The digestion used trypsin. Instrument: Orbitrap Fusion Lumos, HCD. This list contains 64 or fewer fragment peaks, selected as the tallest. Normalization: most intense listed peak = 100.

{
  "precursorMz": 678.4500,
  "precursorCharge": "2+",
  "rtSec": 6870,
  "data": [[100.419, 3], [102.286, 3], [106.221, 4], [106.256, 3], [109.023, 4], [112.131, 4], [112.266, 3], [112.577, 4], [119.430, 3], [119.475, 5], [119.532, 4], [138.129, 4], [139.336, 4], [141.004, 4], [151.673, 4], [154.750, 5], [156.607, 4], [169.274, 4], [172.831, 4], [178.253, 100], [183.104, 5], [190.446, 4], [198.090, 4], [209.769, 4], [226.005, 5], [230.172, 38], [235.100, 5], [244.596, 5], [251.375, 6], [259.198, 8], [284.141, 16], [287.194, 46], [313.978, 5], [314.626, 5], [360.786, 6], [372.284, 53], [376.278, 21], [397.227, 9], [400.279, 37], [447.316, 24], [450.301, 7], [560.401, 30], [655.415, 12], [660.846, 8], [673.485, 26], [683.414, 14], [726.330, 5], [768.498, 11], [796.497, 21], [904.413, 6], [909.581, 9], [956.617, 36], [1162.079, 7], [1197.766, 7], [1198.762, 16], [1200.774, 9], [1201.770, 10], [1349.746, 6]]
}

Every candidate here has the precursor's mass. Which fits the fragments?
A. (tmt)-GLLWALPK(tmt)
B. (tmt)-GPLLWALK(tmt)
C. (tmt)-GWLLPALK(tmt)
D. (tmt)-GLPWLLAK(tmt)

Candidate D. How many b and y ions does each candidate match? 4 for A, 4 for B, 4 for C and 10 for D.

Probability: 0.99
Peak annotations: 230.17 is intact tag; 259.20 is a1+; 284.14 is PW internal; 287.19 is b1+; 372.28 is a2+; 376.28 is y1+; 397.23 is LPW internal; 400.28 is b2+; 447.32 is y2+; 560.40 is y3+; 655.42 is a4+; 673.49 is y4+; 683.41 is b4+; 768.50 is a5+; 796.50 is b5+; 909.58 is b6+; 956.62 is y6+